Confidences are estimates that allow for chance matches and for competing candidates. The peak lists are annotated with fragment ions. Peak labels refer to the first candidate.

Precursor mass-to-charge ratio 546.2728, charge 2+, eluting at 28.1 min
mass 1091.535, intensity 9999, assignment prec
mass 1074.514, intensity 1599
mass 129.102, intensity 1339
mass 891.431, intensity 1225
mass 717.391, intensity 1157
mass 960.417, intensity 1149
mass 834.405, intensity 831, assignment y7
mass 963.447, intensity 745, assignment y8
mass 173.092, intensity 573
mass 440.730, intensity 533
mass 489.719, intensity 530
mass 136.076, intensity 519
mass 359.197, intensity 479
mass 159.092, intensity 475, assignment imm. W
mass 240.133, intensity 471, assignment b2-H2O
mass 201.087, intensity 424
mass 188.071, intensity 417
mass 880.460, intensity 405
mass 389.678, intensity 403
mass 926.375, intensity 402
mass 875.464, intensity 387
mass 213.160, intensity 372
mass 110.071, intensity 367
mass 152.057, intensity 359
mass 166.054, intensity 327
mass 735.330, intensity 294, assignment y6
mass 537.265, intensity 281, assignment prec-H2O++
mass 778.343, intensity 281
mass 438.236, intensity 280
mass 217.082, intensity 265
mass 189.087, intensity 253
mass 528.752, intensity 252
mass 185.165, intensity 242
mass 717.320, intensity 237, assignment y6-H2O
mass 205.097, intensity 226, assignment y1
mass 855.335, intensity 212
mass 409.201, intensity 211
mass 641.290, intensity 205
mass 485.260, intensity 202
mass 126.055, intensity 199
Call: KEVEEKGSW, probability 90%
PTMs: none; Chemical formula: C48H74N12O17; Calculated monoisotopic mass: 1090.5295 Da; Mass error: +1.4 ppm; Intensity explained: 47%; Bond coverage: 4 of 8; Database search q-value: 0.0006; Source protein: Josephin-2 (JOSD2, Q8TAC2); Protein positions: 176-184; Taxon: Homo sapiens; Precursor neutral mass: 1090.531 Da; Residues the ladder does not order: E4-S8
Likely co-fragmented peptide: AELHQEHDL, charge 2, m/z 546.26; its peaks: b2 201.087, y5 641.290, y6 778.343, y7 891.431, b8 960.417

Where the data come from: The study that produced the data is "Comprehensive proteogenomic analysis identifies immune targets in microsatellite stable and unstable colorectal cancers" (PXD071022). Organism: Homo sapiens. No enzymatic digestion preceded the measurement of these peptides. Run on Orbitrap Ascend.